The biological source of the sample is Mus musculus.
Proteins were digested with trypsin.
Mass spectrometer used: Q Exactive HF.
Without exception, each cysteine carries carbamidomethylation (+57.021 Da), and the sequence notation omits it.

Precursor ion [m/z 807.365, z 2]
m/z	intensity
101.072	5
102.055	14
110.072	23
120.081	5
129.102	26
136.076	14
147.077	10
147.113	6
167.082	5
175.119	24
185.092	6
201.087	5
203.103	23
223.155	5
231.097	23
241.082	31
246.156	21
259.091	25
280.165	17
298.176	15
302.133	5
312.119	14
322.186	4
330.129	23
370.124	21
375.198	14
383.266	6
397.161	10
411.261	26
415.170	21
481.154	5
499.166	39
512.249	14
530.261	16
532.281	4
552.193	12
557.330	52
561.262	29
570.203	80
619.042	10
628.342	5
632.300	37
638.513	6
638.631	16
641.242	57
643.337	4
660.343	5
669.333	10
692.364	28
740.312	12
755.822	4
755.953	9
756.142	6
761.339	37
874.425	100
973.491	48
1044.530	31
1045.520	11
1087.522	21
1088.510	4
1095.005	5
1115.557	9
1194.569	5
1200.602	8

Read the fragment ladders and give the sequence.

Precursor: m/z 807.365; charge: 2+; neutral mass: 1612.715 Da.

In the y series, reading runs from the C-terminus and begins at water plus a proton (19.018):
y1 175.119: +156.101 = R
y2 246.156: +71.037 = A
y3 375.198: +129.042 = E
y 561.262: +186.064 = possibly W, or A + D, or E + G (order not shown)
y 632.300: +71.038 = A
y 761.339: +129.039 = E
y 874.425: +113.086 = L/I
y 973.491: +99.066 = V
y 1044.530: +71.039 = A
y 1115.557: +71.027 = A
Between the last y ion and the whole peptide (MH+): 498.17 = a gap of unknown composition

Reading the b ions from the N-terminus, with a proton (1.007) as the start:
b 241.082: +240.075 = a gap of unknown composition
b 370.124: +129.042 = E
b 499.166: +129.042 = E
b 570.203: +71.037 = A
b 641.242: +71.039 = A
b 740.312: +99.070 = V

So far the sequence reads <gap 240.075>EEAAVLEA<gap 186.064>EAR, with masses in place of the unread parts. Mass does not tell L from I, so L stands for either.

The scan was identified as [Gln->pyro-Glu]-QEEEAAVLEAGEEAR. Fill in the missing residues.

Gap 240.075 -> [Gln->pyro-Glu]-QE (240.075)
Gap 186.064 -> GE (186.064)
Calculated mass 1612.722 Da; observed 1612.715 Da.

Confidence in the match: 0.99
Annotated peaks:
101.072 imm. Q
102.055 imm. E
175.119 y1
201.087 int EA
231.097 int EE-CO
241.082 b2
246.156 y2
259.091 int EE
312.119 int EEA-H2O
330.129 int EEA
370.124 b3
375.198 y3
481.154 b4-H2O
499.166 b4
552.193 b5-H2O
561.262 y5
570.203 b5
632.300 y6
641.242 b6
740.312 b7
761.339 y7
874.425 y8
973.491 y9
1044.530 y10
1115.557 y11